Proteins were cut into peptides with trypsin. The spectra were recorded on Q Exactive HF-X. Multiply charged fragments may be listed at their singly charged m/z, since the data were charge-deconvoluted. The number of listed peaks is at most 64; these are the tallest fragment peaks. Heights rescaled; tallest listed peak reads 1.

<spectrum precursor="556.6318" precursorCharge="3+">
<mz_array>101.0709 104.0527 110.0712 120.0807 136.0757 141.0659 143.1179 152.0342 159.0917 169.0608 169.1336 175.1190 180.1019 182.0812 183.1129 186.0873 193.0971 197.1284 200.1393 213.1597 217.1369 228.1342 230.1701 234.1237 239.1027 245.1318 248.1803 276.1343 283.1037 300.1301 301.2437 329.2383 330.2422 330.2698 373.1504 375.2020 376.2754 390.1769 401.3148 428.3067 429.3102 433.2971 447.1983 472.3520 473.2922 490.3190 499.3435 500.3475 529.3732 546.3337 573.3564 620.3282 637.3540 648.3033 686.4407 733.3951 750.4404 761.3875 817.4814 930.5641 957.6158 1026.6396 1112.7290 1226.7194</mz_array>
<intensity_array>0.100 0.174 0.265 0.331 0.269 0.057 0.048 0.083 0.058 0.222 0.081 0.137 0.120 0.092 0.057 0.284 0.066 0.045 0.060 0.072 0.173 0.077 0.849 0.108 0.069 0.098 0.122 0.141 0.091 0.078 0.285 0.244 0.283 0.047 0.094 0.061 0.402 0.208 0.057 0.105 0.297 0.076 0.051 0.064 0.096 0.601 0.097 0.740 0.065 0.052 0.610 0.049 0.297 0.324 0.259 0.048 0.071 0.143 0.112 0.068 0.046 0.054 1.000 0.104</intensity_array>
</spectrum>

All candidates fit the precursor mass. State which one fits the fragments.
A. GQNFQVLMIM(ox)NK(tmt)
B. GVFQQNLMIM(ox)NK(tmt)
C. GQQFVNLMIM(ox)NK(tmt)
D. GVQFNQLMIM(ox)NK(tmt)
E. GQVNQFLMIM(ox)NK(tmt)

Candidate A: GQNFQVLMIM(ox)NK(tmt). The counts of b and y ions that match are 7 for A, 4 for B, 5 for C, 4 for D and 5 for E.

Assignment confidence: confident, 99%
Fragment annotation:
376.2754	y1
490.3190	y2
637.3540	y3
750.4404	y4
186.0873	b2
300.1301	b3
447.1983	b4
473.2922	y2-NH3
573.3564	y3-CH4SO
620.3282	y3-NH3
686.4407	y4-CH4SO
817.4814	y5-CH4SO
930.5641	y6-CH4SO
733.3951	y10-NH3^2
169.0608	b2-NH3
283.1037	b3-NH3
375.2020	int. FQV
390.1769	int. QNF
101.0709	immonium Q
104.0527	immonium M
120.0807	immonium F
230.1701	tag ion